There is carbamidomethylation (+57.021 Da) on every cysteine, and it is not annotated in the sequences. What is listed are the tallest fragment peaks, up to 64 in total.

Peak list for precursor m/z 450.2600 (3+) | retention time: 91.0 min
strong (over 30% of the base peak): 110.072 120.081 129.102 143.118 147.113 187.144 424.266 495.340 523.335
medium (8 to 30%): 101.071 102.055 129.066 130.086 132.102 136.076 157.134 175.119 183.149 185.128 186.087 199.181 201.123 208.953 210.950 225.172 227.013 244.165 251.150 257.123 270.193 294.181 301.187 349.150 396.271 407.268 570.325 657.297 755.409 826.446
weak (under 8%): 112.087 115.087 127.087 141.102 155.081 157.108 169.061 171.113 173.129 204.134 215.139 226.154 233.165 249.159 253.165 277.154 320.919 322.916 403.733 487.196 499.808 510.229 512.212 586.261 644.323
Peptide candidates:
  RLPGVAGQYLFK - fairly high
Chemical formula: C64H101N17O15; Precursor mass error: -6.0 ppm; Backbone bonds with an ion: 8 of 11; Protein match: RNA N(6)-adenosine-methyltransferase METTL16 (METTL16, Q86W50); Protein positions: 506-517; Species: Homo sapiens; Precursor neutral mass: 1347.758 Da; Stretches of unproven order: R1-L2, P3-G4, G7-Q8
Fragment ions: 101.071 immonium Q, 112.087 immonium R-NH3, 120.081 immonium F, 127.087 b2-NH3 2+, 129.066 int(AG), 129.102 y1-H2O, 130.086 y1-NH3, 136.076 immonium Y, 143.118 int(VA-CO), 147.113 y1, 155.081 int(PG), 171.113 int(VA), 175.119 b3-H2O 2+, 186.087 int(GQ), 204.134 y3 2+, 253.165 b2-NH3, 257.123 int(AGQ), 270.193 b2, 277.154 y2-NH3, 294.181 y2, 349.150 int(GQY), 396.271 a4, 407.268 y3, 424.266 b4, 495.340 a5, 523.335 b5, 570.325 y4, 755.409 y6, 826.446 y7

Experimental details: The sample material stems from Homo sapiens. Sample details: material: peripheral blood mononuclear cells; treatment: untreated control; extract: nuclear proteins; method: Q Exactive LC-MS/MS. Digestion of the proteins employed trypsin. Which fragmentation method? HCD.